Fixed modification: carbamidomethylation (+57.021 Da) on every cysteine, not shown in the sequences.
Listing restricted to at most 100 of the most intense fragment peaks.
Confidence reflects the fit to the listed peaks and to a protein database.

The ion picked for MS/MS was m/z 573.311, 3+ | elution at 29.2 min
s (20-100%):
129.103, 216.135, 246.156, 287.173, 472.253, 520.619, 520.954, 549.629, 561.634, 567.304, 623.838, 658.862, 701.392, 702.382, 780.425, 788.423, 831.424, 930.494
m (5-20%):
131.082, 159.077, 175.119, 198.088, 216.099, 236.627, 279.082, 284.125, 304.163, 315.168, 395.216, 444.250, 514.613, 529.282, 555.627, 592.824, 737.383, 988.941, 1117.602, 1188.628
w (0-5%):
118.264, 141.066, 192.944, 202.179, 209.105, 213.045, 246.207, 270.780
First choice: ASGVSKATEVSKTPEAR (prob. 99%)
Molecular formula: C71H124N22O27 | Calculated mass: 1716.9006 Da | Cleavages seen: 13 of 16 | From protein: Melanoma-associated antigen D2 (MAGED2, Q9UNF1) | Precursor neutral mass: 1716.911 Da
Fragment annotation: 175.12 y1; 246.16 y2; 472.25 y4; 236.63 y4++; 701.39 y6; 788.42 y7; 444.25 y8++; 1188.63 y11; 658.86 y12++; 780.43 y15++; 520.62 y15+++; 549.63 y16+++; 159.08 b2; 216.10 b3; 315.17 b4; 702.38 b8; 831.42 b9; 930.49 b10; 623.84 b13++; 141.07 b2-H2O; 198.09 b3-H2O; 131.08 a2; 287.17 a4; 567.30 precursor-H2O+++; 216.14 int SK; 520.95 y15+++ 13C

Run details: The sample under study is from Homo sapiens. Cleavage enzyme: trypsin. Dissociation method: HCD.